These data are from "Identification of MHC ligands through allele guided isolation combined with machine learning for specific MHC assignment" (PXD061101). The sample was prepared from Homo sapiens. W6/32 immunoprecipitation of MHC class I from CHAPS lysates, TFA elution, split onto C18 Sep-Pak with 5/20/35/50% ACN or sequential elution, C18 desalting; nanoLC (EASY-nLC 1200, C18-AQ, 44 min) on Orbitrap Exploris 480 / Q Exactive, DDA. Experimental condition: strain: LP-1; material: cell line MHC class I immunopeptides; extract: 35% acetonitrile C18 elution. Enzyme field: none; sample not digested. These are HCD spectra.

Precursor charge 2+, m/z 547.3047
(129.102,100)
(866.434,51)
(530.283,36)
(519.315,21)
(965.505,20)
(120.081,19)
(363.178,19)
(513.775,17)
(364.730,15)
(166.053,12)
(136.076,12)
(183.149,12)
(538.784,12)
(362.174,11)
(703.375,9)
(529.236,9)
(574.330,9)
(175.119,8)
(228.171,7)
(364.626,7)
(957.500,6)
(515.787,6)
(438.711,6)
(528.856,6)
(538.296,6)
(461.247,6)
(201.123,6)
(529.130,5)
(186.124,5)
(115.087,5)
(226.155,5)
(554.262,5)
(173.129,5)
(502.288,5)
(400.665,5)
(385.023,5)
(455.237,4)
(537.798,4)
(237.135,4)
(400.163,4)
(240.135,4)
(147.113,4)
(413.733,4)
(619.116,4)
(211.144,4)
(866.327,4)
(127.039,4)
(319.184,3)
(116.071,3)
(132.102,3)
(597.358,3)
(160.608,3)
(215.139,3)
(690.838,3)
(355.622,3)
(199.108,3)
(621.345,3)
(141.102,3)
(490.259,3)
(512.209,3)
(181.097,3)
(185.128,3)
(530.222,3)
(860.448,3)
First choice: KVYELQASR [99%]
Modifications: none
Formula: C48H80N14O15
Calculated mass: 1092.5928 Da
Precursor error: +1.9 ppm
Intensity explained: 24%
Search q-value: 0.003
Source protein: Eukaryotic translation initiation factor 3 subunit L (EIF3L, Q9Y262)
Protein positions: 70-78
Organism: Homo sapiens
Neutral mass: 1092.595 Da
Ion assignments:
- imm(Y), 136.076
- y1, 175.119
- b2-NH3, 211.144
- b2, 228.171
- y4, 461.247
- p-H2O^2+, 538.296
- p-NH3^2+, 538.784
- y5, 574.330
- y6, 703.375
- y7, 866.434
- y8, 965.505